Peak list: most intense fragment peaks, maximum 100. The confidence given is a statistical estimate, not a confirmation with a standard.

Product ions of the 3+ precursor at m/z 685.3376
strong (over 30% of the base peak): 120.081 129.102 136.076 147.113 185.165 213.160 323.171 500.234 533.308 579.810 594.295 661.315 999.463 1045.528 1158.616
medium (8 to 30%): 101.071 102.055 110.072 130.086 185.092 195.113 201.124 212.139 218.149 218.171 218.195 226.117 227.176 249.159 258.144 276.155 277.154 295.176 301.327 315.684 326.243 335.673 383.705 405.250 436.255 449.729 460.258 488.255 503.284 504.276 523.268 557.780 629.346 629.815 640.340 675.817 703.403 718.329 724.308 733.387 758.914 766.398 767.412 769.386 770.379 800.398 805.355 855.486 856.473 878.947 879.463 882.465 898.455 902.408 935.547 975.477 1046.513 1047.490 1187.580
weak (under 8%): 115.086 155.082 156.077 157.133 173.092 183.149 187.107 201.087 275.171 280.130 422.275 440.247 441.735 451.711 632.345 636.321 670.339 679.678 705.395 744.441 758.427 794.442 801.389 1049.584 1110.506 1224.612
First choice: EAPPPLQPPQPPSPTEDEK
P(correct): 99%
Modified residues: none
Error: -4.6 ppm
Explained intensity: 34%
Bond coverage: 9 of 18
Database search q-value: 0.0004
Neutral mass: 2052.991 Da
Peak assignments:
999.463 y9
533.308 internal-PPPLQ
661.315 y12++
500.234 y9++
323.171 internal-QPP
147.113 y1
129.102 y1-H2O
902.408 y8
276.155 y2
733.387 b7
130.086 y1-NH3
258.144 y2-H2O
101.071 Imm-Q
718.329 y6
405.250 internal-PPPL
436.255 internal-PPLQ
102.055 a1
805.355 y7
878.947 y16++
1110.506 y10-NH3
173.092 a2
451.711 y8++
201.087 b2
280.130 b3-H2O
705.395 a7
Likely co-fragmented peptide: LVLYLEHNLEK/2 at m/z 685.89, with b2 213.160, b3 326.243, y4 503.284, y5 640.340, y6 769.386, y7 882.465, y8 1045.528, y9 1158.616

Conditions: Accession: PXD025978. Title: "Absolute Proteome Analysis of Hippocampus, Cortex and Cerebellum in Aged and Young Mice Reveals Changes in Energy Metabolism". Taxonomy: Mus musculus. Conditions of this sample: strain: C57BL/10J; extract: SDS lysate, MED FASP LysC and trypsin digest. The digest was prepared with trypsin. Data were collected with HCD fragmentation on Q Exactive HF.